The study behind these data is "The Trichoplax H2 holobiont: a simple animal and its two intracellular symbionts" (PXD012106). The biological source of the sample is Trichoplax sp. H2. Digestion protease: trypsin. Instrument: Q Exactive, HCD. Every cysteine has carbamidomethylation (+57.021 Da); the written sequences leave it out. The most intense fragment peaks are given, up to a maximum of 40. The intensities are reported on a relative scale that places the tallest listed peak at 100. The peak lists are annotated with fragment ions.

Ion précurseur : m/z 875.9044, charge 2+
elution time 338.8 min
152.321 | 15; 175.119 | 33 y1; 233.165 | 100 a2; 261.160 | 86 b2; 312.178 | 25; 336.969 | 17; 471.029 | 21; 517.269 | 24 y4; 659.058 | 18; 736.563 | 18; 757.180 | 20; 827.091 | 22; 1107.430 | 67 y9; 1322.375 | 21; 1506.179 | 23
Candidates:
- LFVGNLADCDENEVR (90%)
Calculated monoisotopic mass: 1749.7992 Da; Precursor error: -2.8 ppm; Explained intensity: 61%; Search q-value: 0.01; Source protein: RRM domain-containing protein (TRIADDRAFT_56865, B3RWT0); Residues: 15-29; Measured neutral mass: 1749.794 Da; Order not fixed by the main ion series: L1-F2, V3-L6, A7-E11, N12-V14